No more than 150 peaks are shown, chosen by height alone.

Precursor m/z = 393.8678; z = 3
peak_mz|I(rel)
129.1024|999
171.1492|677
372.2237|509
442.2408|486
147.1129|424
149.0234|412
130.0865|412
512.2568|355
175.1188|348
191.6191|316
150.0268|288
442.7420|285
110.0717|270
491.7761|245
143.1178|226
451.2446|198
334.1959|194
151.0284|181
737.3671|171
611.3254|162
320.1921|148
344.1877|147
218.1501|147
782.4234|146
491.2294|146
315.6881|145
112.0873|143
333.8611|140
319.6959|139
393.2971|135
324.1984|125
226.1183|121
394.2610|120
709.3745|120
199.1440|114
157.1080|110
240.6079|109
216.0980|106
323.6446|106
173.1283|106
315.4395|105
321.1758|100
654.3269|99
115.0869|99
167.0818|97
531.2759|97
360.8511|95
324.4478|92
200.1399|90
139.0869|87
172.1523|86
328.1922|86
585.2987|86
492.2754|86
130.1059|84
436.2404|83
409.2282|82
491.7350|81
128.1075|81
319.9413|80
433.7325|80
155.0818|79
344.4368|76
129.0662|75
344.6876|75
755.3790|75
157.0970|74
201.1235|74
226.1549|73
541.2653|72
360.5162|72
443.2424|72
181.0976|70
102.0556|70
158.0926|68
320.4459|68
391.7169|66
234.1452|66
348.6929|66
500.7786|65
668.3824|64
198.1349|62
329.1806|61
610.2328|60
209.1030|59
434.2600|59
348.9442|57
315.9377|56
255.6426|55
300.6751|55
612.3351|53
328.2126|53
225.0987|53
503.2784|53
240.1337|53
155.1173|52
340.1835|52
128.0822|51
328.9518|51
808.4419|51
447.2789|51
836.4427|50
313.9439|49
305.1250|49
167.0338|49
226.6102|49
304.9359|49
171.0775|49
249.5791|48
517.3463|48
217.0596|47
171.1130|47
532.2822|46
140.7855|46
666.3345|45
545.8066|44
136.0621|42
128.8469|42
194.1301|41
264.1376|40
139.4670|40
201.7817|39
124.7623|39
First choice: VVTNARS(ph)PGAK (98%)
PTMs: phosphorylation on S7
Elemental formula: C46H83N16O18P
Calculated mass: 1178.5809 Da
Error: +0.6 ppm
Intensity explained: 37%
Species: Homo sapiens
Observed mass: 1178.582 Da
Interpreted peaks: immonium R-NH3 112.0873, y1-H2O 129.1024, y1-NH3 130.0865, y1-H2O isotope 130.1059, y1 147.1129, a2 171.1492, a2 isotope 172.1523, b2 199.1440, y2-H2O 200.1399, y2-NH3 201.1235, y2 218.1501, int. PGA 226.1183, y10^3+ 360.8511, y4 372.2237, y8-H3PO4^2+ 391.7169, y9-H3PO4^2+ 442.2408, y9-H3PO4^2+ isotope 442.7420, int. TNAR 443.2424, y9^2+ 491.2294, y9^2+ isotope 491.7350, y10-H3PO4^2+ 491.7761, y10-H3PO4^2+ isotope 492.2754, y7-H3PO4 668.3824, y8-H3PO4 782.4234

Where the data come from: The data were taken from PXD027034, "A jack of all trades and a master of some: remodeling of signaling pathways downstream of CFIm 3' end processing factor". Derived from Homo sapiens. Conditions of this sample: material: cultured cells (cell line). Measured on Q Exactive HF.